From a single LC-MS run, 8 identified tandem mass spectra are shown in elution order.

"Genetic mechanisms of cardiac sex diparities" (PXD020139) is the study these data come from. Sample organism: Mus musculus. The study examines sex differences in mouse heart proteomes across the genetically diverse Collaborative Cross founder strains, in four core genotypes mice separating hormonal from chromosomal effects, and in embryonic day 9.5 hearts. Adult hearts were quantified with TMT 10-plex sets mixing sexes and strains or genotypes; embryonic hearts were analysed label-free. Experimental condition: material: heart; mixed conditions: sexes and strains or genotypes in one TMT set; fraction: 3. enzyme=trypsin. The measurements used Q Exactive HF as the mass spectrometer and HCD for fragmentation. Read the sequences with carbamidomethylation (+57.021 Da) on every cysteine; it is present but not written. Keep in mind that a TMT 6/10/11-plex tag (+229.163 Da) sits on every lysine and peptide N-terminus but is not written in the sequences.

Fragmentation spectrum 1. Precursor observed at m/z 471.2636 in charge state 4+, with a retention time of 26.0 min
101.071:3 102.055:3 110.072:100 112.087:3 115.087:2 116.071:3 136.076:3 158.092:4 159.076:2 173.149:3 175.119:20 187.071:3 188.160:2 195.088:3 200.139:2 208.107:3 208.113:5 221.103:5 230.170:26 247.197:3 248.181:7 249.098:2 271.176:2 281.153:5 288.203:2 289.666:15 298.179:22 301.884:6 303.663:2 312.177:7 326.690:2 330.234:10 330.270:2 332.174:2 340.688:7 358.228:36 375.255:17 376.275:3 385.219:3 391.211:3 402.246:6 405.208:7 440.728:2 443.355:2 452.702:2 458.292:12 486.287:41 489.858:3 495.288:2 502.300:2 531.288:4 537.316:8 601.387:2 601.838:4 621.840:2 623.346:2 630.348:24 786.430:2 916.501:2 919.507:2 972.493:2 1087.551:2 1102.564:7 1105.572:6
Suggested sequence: QQHGEANKENIR
Estimated probability: 0.99
Labelled peaks: 101.07: imm Q | 102.06: imm E | 110.07: imm H | 112.09: imm R-NH3 | 158.09: y1-NH3 | 159.08: int(GE-CO) | 175.12: y1 | 187.07: int(GE) | 195.09: int(HG) | 230.17: tag ion | 271.18: y2-NH3 | 288.20: y2 | 303.66: b3-NH3 2+ | 312.18: b3 2+ | 330.23: a1 | 332.17: b4-NH3 2+ | 340.69: b4 2+ | 358.23: b1 | 385.22: y3-NH3 | 402.25: y3 | 405.21: b5 2+ | 440.73: b6 2+ | 458.29: a2 | 486.29: b2 | 531.29: y4 | 537.32: y7 2+ | 601.84: y8 2+ | 621.84: y9-NH3 2+ | 623.35: b3 | 630.35: y9 2+

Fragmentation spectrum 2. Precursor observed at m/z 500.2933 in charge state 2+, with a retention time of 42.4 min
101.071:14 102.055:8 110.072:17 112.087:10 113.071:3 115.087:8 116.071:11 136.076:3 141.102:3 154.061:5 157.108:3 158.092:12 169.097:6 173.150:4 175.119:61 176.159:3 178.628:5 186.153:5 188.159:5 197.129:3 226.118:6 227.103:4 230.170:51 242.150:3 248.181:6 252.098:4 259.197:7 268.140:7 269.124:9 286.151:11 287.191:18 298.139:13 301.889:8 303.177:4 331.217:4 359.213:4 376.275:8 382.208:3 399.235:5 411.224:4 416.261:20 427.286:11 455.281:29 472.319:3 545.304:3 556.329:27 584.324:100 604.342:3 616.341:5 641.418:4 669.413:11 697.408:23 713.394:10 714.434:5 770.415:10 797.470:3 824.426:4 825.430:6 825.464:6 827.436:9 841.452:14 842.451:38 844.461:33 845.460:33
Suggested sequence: GPAELQR
Estimated probability: 0.99
Labelled peaks: 101.07: imm Q | 102.06: imm E | 112.09: imm R-NH3 | 141.10: int(PA-CO) | 157.11: y1-H2O | 158.09: y1-NH3 | 169.10: int(PA) | 175.12: y1 | 230.17: tag ion | 242.15: int(LQ) | 259.20: a1 | 286.15: y2-NH3 | 287.19: b1 | 298.14: int(PAE) | 303.18: y2 | 399.24: y3-NH3 | 411.22: int(PAEL) | 416.26: y3 | 427.29: a3 | 455.28: b3 | 545.30: y4 | 556.33: a4 | 584.32: b4 | 616.34: y5 | 669.41: a5 | 697.41: b5 | 713.39: y6 | 797.47: a6 | 825.46: b6

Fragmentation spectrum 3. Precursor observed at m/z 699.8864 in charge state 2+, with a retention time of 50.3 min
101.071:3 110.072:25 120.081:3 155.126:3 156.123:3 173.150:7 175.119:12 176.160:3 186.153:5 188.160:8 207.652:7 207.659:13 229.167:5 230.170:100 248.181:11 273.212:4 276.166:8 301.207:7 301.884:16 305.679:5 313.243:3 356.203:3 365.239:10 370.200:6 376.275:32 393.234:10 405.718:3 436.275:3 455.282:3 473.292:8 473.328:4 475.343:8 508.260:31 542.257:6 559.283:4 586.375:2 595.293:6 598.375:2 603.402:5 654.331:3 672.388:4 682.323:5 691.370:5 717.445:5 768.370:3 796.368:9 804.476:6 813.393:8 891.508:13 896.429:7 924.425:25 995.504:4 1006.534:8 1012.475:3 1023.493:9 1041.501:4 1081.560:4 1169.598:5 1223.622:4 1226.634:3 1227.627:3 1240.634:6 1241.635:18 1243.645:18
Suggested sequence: YDSSNQVK
Estimated probability: 0.99
Labelled peaks: 101.07: imm Q | 230.17: tag ion | 365.24: a1 | 376.28: y1 | 393.23: b1 | 475.34: y2 | 508.26: b2 | 586.38: y3-NH3 | 595.29: b3 | 603.40: y3 | 654.33: a4 | 682.32: b4 | 691.37: precursor-NH3 2+ | 717.45: y4 | 768.37: a5 | 796.37: b5 | 804.48: y5 | 891.51: y6 | 896.43: a6 | 924.43: b6 | 995.50: a7 | 1006.53: y7 | 1023.49: b7

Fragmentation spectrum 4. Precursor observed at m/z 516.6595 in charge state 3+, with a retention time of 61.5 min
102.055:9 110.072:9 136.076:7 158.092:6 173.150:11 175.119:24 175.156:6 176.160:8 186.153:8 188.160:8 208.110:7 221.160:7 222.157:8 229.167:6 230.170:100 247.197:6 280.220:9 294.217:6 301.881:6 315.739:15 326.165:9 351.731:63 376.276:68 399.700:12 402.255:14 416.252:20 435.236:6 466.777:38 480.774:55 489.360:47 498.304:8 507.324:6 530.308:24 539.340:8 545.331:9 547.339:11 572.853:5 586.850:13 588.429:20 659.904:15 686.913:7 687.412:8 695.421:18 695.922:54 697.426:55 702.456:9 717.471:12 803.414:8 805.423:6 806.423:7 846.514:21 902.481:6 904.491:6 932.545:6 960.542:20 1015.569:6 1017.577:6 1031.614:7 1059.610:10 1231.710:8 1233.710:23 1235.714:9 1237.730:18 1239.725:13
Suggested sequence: KDEEVLK
Estimated probability: 0.99
Labelled peaks: 102.06: imm E | 230.17: tag ion | 294.22: b1 2+ | 351.73: b2 2+ | 376.28: y1 | 416.25: b3 2+ | 480.77: b4 2+ | 489.36: y2 | 530.31: b5 2+ | 586.85: b6 2+ | 588.43: y3 | 702.46: b2 | 717.47: y4 | 846.51: y5 | 932.55: a4 | 960.54: b4 | 1031.61: a5 | 1059.61: b5

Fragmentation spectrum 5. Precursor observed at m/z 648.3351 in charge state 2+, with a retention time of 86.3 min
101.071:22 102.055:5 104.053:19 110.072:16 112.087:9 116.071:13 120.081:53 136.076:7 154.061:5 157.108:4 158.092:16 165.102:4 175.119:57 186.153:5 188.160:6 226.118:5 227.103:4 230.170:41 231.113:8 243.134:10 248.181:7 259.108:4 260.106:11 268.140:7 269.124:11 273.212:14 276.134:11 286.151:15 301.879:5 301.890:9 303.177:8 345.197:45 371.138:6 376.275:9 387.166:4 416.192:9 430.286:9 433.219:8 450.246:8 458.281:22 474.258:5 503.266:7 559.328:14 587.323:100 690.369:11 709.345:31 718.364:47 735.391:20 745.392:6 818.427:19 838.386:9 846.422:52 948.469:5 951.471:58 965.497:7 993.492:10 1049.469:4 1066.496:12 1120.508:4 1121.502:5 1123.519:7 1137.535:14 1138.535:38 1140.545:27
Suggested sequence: DLEMQFQR
Estimated probability: 0.99
Labelled peaks: 101.07: imm Q | 102.06: imm E | 104.05: imm M | 112.09: imm R-NH3 | 120.08: imm F | 157.11: y1-H2O | 158.09: y1-NH3 | 175.12: y1 | 230.17: tag ion | 243.13: int(LE) | 260.11: int(MQ) | 276.13: int(QF) | 286.15: y2-NH3 | 303.18: y2 | 345.20: b1 | 430.29: a2 | 433.22: y3-NH3 | 450.25: y3 | 458.28: b2 | 559.33: a3 | 587.32: b3 | 690.37: a4 | 709.35: y5 | 718.36: b4 | 818.43: a5 | 838.39: y6 | 846.42: b5 | 951.47: y7 | 965.50: a6 | 993.49: b6

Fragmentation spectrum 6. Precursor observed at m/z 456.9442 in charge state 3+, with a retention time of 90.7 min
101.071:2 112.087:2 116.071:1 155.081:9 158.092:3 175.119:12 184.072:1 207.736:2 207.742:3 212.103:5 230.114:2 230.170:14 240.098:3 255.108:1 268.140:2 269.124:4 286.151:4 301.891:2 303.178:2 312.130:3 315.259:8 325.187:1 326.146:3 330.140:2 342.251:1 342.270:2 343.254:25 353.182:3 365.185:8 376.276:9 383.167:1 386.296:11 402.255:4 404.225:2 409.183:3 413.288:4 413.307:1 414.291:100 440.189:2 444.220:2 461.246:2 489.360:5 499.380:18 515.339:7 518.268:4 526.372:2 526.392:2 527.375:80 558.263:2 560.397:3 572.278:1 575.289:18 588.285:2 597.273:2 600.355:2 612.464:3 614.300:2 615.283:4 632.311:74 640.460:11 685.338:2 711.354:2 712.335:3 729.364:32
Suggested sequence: LAIIPGGGGTQR
Estimated probability: 0.99
Labelled peaks: 101.07: imm Q | 112.09: imm R-NH3 | 155.08: int(PG) | 158.09: y1-NH3 | 175.12: y1 | 212.10: int(PGG) | 230.11: int(TQ) | 230.17: tag ion | 269.12: int(PGGG) | 286.15: y2-NH3 | 303.18: y2 | 315.26: a1 | 325.19: int(IPGG) | 326.15: int(PGGGG) | 343.25: b1 | 365.19: y8 2+ | 386.30: a2 | 404.23: y3 | 414.29: b2 | 444.22: y4-NH3 | 461.25: y4 | 499.38: a3 | 518.27: y5 | 527.38: b3 | 558.26: y6-NH3 | 575.29: y6 | 612.46: a4 | 614.30: y7-H2O | 615.28: y7-NH3 | 632.31: y7 | 640.46: b4 | 711.35: y8-H2O | 712.34: y8-NH3 | 729.36: y8

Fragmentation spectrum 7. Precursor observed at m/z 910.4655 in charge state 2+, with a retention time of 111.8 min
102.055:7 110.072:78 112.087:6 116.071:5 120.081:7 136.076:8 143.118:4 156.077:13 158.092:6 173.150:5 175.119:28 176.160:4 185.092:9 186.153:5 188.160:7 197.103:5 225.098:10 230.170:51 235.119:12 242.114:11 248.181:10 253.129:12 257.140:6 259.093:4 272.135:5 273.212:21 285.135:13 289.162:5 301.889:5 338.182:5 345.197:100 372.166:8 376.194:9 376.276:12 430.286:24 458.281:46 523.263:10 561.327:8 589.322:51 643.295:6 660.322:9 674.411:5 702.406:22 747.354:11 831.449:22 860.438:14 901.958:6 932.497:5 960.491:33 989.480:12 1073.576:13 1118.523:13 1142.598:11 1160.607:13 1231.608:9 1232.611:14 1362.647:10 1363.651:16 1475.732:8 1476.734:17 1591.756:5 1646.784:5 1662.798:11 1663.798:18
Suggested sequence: DIMIEELSHFSNR
Estimated probability: 0.99
Labelled peaks: 102.06: imm E | 110.07: imm H | 112.09: imm R-NH3 | 120.08: imm F | 158.09: y1-NH3 | 175.12: y1 | 197.10: int(SH-CO) | 225.10: int(SH) | 230.17: tag ion | 257.14: int(HF-CO) | 259.09: int(EE) | 272.14: y2-NH3 | 285.14: int(HF) | 289.16: y2 | 338.18: int(LSH) | 345.20: b1 | 372.17: int(SHF) | 376.19: y3 | 430.29: a2 | 458.28: b2 | 523.26: y4 | 561.33: a3 | 589.32: b3 | 643.30: y5-NH3 | 660.32: y5 | 674.41: a4 | 702.41: b4 | 747.35: y6 | 831.45: b5 | 860.44: y7 | 901.96: precursor-NH3 2+ | 932.50: a6 | 960.49: b6 | 989.48: y8 | 1073.58: b7 | 1118.52: y9 | 1142.60: b8-H2O | 1160.61: b8 | 1231.61: y10 | 1362.65: y11 | 1363.65: y11 isotope | 1475.73: y12

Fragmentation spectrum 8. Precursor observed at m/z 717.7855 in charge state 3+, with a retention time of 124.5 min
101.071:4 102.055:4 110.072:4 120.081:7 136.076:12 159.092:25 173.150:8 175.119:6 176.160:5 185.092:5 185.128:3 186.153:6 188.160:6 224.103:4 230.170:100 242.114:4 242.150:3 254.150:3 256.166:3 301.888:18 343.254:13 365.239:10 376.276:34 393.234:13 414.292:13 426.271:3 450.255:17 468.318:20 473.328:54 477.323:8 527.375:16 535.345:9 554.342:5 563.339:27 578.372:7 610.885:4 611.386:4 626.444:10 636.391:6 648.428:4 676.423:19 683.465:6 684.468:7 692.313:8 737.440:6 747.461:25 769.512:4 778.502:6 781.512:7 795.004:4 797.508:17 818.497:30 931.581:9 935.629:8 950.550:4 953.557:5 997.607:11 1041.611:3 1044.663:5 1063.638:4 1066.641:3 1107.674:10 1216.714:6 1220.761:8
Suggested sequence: YGLLAAILGDKTTK
Estimated probability: 0.99
Labelled peaks: 136.08: imm Y | 230.17: tag ion | 256.17: int(LAA) | 365.24: a1 | 376.28: y1 | 393.23: b1 | 450.26: b2 | 468.32: y4 2+ | 477.32: y2 | 535.35: a3 | 554.34: y6 2+ | 563.34: b3 | 578.37: y3 | 610.89: y7 2+ | 611.39: y7 2+ isotope | 648.43: a4 | 676.42: b4 | 747.46: b5 | 795.00: y11 2+ | 818.50: b6 | 931.58: b7 | 935.63: y4 | 1044.66: b8 | 1107.67: y6 | 1216.71: b10 | 1220.76: y7